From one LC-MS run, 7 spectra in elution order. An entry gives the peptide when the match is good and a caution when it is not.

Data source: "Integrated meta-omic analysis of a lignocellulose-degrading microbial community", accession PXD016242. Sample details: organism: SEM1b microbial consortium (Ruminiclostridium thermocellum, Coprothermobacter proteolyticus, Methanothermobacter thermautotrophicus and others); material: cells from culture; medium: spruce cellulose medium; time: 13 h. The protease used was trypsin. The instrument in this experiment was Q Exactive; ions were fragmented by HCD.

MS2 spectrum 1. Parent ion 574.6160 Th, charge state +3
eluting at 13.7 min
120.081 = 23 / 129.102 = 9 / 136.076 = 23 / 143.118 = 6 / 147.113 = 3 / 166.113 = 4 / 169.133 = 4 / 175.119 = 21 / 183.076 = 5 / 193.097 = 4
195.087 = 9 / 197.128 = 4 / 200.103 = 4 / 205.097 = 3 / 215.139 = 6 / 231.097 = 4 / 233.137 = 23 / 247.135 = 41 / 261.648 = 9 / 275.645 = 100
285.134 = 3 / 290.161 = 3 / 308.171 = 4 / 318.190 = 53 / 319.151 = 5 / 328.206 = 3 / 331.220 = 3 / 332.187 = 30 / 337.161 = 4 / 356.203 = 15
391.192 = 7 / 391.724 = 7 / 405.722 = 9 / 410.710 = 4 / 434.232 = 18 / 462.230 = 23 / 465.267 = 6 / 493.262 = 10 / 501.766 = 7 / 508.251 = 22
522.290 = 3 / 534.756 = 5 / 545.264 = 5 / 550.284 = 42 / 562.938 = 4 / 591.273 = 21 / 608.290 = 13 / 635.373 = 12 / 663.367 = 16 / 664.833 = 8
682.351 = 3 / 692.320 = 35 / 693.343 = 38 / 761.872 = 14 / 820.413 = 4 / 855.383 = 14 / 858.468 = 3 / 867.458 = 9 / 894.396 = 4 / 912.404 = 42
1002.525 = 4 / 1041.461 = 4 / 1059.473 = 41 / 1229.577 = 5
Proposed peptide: RAQHGIFGYTEASER
Estimated confidence: 0.99
Other candidates: nothing close
Peak annotations:
b5^2: 275.645
y8: 912.404
b5: 550.284
y9: 1059.473
b4^2: 247.135
y6: 692.320
b6^2: 332.187
y4: 462.230
imm F: 120.081
imm Y: 136.076
y1: 175.119
y5: 591.273
b8^2: 434.232
b6: 663.367
b3: 356.203
y7: 855.383
a6: 635.373
b4: 493.262
internal-HG: 195.087
b7^2: 405.722
b8: 867.458
y3: 391.192
a4: 465.267
y11: 1229.577
internal-AQ: 200.103
internal-AQH: 337.161
internal-HGI: 308.171
y8-18: 894.396
y9-18: 1041.461
internal-TE: 231.097
internal-FG: 205.097
a3: 328.206
a5: 522.290

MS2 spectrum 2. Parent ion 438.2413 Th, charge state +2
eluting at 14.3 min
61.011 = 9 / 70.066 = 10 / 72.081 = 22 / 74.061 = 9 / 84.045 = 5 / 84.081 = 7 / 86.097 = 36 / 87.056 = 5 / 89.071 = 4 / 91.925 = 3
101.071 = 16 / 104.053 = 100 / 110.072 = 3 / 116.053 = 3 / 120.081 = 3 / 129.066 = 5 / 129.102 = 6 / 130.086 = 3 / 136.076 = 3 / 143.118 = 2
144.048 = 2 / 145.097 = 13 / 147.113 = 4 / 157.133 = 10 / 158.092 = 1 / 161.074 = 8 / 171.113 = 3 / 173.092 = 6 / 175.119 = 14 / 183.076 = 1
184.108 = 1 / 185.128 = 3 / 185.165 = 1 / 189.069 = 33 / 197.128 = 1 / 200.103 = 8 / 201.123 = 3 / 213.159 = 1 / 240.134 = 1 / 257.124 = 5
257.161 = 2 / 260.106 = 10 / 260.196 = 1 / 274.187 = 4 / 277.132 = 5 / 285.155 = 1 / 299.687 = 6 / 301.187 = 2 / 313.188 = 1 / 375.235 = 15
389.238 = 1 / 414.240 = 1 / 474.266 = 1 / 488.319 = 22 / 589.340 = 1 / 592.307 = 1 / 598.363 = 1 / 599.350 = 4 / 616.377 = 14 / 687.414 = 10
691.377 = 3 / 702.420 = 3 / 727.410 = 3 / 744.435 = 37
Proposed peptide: MGAQLTVR
Estimated confidence: 0.99
Other candidates: nothing close
Peak annotations:
imm M: 104.053
y7: 744.435
imm L/I: 86.097
b2: 189.069
imm V: 72.081
y4: 488.319
imm Q: 101.071
y3: 375.235
y1: 175.119
y5: 616.377
b3: 260.106
y6: 687.414
imm T: 74.061
internal-AQ: 200.103
a2: 161.074
y5-18^2: 299.687
internal-GA: 129.066
internal-GAQ: 257.124
imm Q-17: 84.045
y2: 274.187
y5-17: 599.350
y7-17: 727.410
internal-TV: 201.123
y2-17: 257.161
y1-17: 158.092
internal-AQL: 313.188
y5-18: 598.363

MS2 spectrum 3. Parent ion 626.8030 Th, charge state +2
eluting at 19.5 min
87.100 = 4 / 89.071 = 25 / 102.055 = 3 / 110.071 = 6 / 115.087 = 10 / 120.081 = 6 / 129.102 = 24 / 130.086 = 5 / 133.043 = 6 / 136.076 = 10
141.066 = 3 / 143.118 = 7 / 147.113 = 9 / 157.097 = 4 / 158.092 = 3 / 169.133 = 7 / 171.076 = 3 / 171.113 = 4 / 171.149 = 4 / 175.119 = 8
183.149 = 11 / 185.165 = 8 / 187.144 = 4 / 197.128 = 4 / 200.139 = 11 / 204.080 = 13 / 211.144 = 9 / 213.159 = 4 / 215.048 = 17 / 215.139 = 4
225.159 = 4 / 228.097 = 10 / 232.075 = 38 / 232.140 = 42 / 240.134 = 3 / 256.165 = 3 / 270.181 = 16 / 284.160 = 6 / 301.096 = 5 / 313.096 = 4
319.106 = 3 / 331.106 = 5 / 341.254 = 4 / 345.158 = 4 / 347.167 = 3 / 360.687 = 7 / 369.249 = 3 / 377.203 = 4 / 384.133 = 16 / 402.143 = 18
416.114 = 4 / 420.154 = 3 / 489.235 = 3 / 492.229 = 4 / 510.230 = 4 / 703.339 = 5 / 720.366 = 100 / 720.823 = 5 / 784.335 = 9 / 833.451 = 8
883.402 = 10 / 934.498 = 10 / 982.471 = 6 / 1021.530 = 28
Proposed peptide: AC(cam)STIPLYDGR
Estimated confidence: 0.99
Other candidates: nothing close
Peak annotations:
y6: 720.366
y2: 232.140
b2: 232.075
y9: 1021.530
b4-18: 402.143
a2: 204.080
internal-IP-28: 183.149
imm Y: 136.076
y8: 934.498
internal-IP: 211.144
y1: 175.119
y7: 833.451
y6^2: 360.687
imm C(cam): 133.043
y6-17: 703.339
b3-18: 301.096
internal-TI: 215.139
internal-TI-28: 187.144
y4: 510.230
internal-TI-18: 197.128
b3: 319.106
y1-17: 158.092
y3: 347.167
internal-PLYD: 489.235
b4: 420.154
Looks chimeric with: VGIVVYEDTEK, 2+, precursor 626.33. Ions: y1 147.113, b2 157.097, b3 270.181, b4 369.249, y3 377.203, y4 492.229, y6 784.335, y7 883.402, y8 982.471

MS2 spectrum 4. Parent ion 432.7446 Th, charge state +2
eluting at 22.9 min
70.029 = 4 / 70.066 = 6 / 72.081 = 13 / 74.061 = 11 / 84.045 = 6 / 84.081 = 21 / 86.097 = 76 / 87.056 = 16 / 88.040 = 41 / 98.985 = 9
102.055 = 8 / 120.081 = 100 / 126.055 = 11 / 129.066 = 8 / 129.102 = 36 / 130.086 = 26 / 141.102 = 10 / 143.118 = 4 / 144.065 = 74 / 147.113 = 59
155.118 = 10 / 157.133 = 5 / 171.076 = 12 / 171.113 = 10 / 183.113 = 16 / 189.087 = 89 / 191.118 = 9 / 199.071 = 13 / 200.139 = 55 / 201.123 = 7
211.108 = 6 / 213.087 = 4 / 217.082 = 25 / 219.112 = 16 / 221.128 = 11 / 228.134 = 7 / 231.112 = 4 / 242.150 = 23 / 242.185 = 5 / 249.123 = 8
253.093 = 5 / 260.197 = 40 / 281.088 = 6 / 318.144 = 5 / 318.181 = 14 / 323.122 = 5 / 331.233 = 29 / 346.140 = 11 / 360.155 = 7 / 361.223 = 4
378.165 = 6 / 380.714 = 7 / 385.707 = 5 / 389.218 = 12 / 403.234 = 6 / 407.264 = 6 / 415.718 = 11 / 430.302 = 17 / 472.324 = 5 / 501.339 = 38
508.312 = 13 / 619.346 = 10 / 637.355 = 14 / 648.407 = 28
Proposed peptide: DTFAVALK
Estimated confidence: 0.99
Other candidates: nothing close
Peak annotations:
imm F: 120.081
a2: 189.087
imm L/I: 86.097
y1: 147.113
a1: 88.040
y2: 260.197
y5: 501.339
y1-18: 129.102
y3: 331.233
y6: 648.407
y1-17: 130.086
b2: 217.082
internal-AVA: 242.150
imm K-17: 84.081
y4: 430.302
internal-FA: 219.112
internal-FAV: 318.181
b2-18: 199.071
imm V: 72.081
internal-FAVA: 389.218
internal-TF-28: 221.128
imm T: 74.061
b3-18: 346.140
internal-AV: 171.113
internal-FA-28: 191.118
internal-TF: 249.123
y2-18: 242.185
internal-TF-18: 231.112
internal-AV-28: 143.118

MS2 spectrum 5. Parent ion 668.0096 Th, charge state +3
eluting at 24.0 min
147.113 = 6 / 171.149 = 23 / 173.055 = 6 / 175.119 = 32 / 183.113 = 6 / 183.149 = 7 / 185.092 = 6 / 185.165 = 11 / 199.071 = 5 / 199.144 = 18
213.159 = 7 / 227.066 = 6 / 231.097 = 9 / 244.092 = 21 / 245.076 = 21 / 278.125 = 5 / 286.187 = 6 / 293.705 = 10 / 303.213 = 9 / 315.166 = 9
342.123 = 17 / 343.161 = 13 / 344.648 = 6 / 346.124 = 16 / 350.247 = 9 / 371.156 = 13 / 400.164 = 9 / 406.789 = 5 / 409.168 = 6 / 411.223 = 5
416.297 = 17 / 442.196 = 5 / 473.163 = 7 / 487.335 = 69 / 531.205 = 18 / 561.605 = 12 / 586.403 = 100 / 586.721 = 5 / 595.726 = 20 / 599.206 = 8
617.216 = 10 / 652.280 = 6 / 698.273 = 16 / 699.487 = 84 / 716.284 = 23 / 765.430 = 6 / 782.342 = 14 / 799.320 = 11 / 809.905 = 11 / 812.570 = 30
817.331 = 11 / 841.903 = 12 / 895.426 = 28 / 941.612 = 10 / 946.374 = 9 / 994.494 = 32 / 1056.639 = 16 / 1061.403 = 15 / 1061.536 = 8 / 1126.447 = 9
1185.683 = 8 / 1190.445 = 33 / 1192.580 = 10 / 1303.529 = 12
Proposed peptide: M(ox)GHMGSVTEDELLVALKR
Estimated confidence: 0.98
Other candidates: nothing close
Peak annotations:
y5: 586.403
y6: 699.487
y4: 487.335
b11: 1190.445
y1: 175.119
y7: 812.570
b7: 716.284
internal-ED: 245.076
b11^2: 595.726
b10^2: 531.205
y3: 416.297
b3: 342.123
b7-18: 698.273
y9: 1056.639
internal-TED: 346.124
b10: 1061.403
b12: 1303.529
b8-18: 799.320
internal-LV-28: 185.165
b8: 817.331
y5^2: 293.705
y8: 941.612
b6: 617.216
b11-64: 1126.447
internal-TE: 231.097
b9: 946.374
y6^2: 350.247
b8-18^2: 400.164
y2: 303.213
y10: 1185.683
b6-18: 599.206
b4: 473.163
internal-LV: 213.159
y14^2: 765.430
y2-17: 286.187
internal-ED-18: 227.066
b8^2: 409.168
y7^2: 406.789
b11-18^2: 586.721
b3-64: 278.125

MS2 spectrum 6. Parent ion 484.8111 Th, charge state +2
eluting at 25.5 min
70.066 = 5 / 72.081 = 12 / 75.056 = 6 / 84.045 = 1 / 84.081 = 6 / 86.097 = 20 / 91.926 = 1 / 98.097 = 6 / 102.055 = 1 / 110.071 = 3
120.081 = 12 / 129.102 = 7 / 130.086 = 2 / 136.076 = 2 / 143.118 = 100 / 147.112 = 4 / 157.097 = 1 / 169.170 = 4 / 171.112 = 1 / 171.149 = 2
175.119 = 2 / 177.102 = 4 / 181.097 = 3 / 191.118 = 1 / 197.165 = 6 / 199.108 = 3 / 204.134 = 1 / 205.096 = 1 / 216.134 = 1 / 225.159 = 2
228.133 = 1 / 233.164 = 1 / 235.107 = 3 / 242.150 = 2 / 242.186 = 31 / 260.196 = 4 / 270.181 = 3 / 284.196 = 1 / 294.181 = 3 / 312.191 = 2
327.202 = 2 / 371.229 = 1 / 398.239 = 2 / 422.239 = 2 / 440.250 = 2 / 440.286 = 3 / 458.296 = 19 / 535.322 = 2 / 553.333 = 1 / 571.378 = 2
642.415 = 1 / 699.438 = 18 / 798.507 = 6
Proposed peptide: K(ac)INLPITK
Estimated confidence: 0.60
Other candidates: (ac)-KINLPITK, probability 0.35
The fragments leave the site open.
Peak annotations (top candidate):
a1: 143.118
imm L/I: 86.097
y4: 458.296
y1-18: 129.102
y7: 798.507
imm K-17: 84.081
imm P: 70.066
y1: 147.112
y4-18: 440.286
internal-PIT-18: 294.181
y1-17: 130.086
y5: 571.378
internal-PIT: 312.191
b3: 398.239
internal-IN: 228.133
b2: 284.196

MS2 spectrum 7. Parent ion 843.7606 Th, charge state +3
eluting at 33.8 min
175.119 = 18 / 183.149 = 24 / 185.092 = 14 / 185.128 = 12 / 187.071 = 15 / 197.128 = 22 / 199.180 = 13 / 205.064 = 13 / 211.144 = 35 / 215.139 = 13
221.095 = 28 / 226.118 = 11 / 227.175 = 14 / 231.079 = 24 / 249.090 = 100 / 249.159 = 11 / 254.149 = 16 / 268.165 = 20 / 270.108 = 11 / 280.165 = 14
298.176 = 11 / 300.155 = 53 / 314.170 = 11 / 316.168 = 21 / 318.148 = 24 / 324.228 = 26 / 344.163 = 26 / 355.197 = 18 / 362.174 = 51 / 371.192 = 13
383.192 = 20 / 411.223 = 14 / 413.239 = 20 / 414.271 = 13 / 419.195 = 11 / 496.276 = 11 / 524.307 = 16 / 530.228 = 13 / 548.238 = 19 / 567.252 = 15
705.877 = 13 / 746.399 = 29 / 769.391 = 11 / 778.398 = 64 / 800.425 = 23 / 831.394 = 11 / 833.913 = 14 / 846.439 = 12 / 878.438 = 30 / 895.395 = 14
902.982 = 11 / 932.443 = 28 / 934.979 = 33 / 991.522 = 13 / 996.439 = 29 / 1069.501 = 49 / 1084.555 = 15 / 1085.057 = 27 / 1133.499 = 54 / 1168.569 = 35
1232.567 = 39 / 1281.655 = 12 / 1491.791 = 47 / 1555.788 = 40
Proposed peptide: M(ox)TIGEIIAEPLIVHTNM(ox)TTQER
Estimated confidence: 0.99
Other candidates: nothing close
Peak annotations:
b2: 249.090
y13^2: 778.398
y9: 1133.499
internal-IGE: 300.155
b3: 362.174
y9-64: 1069.501
y13-64: 1491.791
y13: 1555.788
y10: 1232.567
y10-64: 1168.569
internal-PL: 211.144
y16^2: 934.979
y15^2: 878.438
y8: 996.439
y13-64^2: 746.399
a2: 221.095
y8-64: 932.443
y19^2+i: 1085.057
b3-18: 344.163
internal-PLI: 324.228
b2-18: 231.079
internal-PL-28: 183.149
internal-TI-18: 197.128
internal-IGEI: 413.239
b5: 548.238
y1: 175.119
b4-64: 355.197
y19^2: 1084.555
internal-GE: 187.071
y9^2: 567.252
y14-18^2: 833.913
internal-II: 227.175
internal-IAEP: 411.223
b2-64: 185.092
y7: 895.395
y17^2: 991.522
internal-TI: 215.139
b5-18: 530.228
internal-II-28: 199.180
y11-64: 1281.655
internal-IA: 185.128
y15-64^2: 846.439
b3-64: 298.176
b4: 419.195
internal-IAE: 314.170
y13-18^2: 769.391
y16-64^2: 902.982
y7-64: 831.394